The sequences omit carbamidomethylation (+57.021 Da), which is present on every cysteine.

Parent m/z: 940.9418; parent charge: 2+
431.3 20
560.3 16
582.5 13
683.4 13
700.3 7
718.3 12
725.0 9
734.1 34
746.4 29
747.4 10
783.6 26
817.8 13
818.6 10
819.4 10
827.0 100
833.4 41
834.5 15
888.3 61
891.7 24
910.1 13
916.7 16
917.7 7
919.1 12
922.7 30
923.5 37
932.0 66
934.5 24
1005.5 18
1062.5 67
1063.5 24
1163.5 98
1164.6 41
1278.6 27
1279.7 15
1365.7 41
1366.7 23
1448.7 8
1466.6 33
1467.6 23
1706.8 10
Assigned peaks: 431.3 [y4]; 560.3 [y5]; 582.5 [y12 2+]; 683.4 [y14 2+]; 700.3 [b7-H2O]; 718.3 [b7]; 725.0 [y15-H2O 2+]; 734.1 [y15 2+]; 746.4 [y7]; 747.4 [y7 iso1]; 783.6 [y16 2+]; 819.4 [b8]; 827.0 [y17 2+]; 833.4 [y8]; 834.5 [y8 iso1]; 891.7 [y18 2+]; 932.0 [p-H2O 2+]; 934.5 [y9]; 1005.5 [y10]; 1062.5 [y11]; 1063.5 [y11 iso1]; 1163.5 [y12]; 1164.6 [y12 iso1]; 1278.6 [y13]; 1279.7 [y13 iso1]; 1365.7 [y14]; 1366.7 [y14 iso1]; 1448.7 [y15-H2O]; 1466.6 [y15]; 1467.6 [y15 iso1]; 1706.8 [b18]
Likeliest peptide: VESVTSDTGATSGEEGKAR
Match confidence: 99%
Other contenders: n/a
PTMs: none | Molecular formula: C74H125N23O34 | Bonds covered: 15 of 18 | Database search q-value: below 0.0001 | Neutral mass: 1879.869 Da | Stretches of unproven order: G13-E14, G16-A18

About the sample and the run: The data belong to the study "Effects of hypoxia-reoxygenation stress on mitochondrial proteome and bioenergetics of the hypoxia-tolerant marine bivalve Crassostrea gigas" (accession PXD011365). The sample was taken from Magallana gigas. The study asks how hypoxia-reoxygenation stress changes mitochondrial function and the mitochondrial proteome and phosphoproteome of the hypoxia-tolerant Pacific oyster. Gill mitochondria from oysters exposed to normoxia (control), 24 h hypoxia, or hypoxia followed by 1 h reoxygenation were analysed. Total mitochondrial proteome (n=3 per condition) and phosphoprotein-enriched fractions (n=5 per condition) were measured. The sample: material: gill mitochondria; extract: phosphoprotein-enriched mitochondrial proteins. Cleavage enzyme: trypsin. Expect fragment mass errors of up to 0.5 m/z.